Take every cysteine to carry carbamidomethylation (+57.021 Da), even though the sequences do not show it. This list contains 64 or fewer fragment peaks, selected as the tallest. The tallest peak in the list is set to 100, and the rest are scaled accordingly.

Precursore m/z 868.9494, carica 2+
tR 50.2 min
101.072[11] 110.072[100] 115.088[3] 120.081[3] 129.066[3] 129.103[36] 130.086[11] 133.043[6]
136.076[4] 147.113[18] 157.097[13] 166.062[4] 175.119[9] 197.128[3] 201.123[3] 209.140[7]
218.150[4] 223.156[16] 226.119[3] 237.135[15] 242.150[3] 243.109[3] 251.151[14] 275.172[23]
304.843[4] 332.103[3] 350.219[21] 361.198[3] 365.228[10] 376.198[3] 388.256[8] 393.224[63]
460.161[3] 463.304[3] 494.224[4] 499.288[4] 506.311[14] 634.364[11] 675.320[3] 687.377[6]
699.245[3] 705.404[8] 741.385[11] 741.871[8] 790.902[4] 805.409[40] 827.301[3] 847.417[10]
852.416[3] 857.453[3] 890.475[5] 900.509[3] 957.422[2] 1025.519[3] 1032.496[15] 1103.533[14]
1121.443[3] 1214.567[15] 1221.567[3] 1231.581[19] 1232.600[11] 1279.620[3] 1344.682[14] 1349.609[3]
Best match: [Carbamyl]-IVHLQAGQCGNQIGAK 50%; [Carbamyl]-IVHIQAGQCGNQIGAK 50%
Neutral mass: 1735.884 Da
Fragment annotation, taking the likeliest candidate: 147.113 [y1]; 218.150 [y2]; 275.172 [y3]; 388.256 [y4]; 687.377 [y7]; 847.417 [y8]; 1032.496 [y10]; 1103.533 [y11]; 1231.581 [y12]; 1344.682 [y13]; 790.902 [y15(2+)]; 157.097 [b1]; 393.224 [b3]; 506.311 [b4]; 634.364 [b5]; 705.404 [b6]; 890.475 [b8]; 1221.567 [b11]; 675.320 [b12(2+)]; 130.086 [y1-NH3]; 201.123 [y2-NH3]; 499.288 [y5-NH3]; 1214.567 [y12-NH3]; 129.103 [a1]; 365.228 [a3]; 129.066 [int. AG]; 209.140 [int. VH-CO]; 223.156 [int. HL-CO]; 237.135 [int. VH]; 242.150 [int. LQ]; 243.109 [int. NQ]; 251.151 [int. HL]; 332.103 [int. CGN]; 350.219 [int. VHL]; 460.161 [int. QCGN]; 101.072 [immonium Q]; 110.072 [immonium H]; 133.043 [immonium C(cam)]

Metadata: Derived from Homo sapiens. The sample: material: liver tissue; method: LC-MS/MS, Q Exactive HF. Spectra were acquired by HCD fragmentation.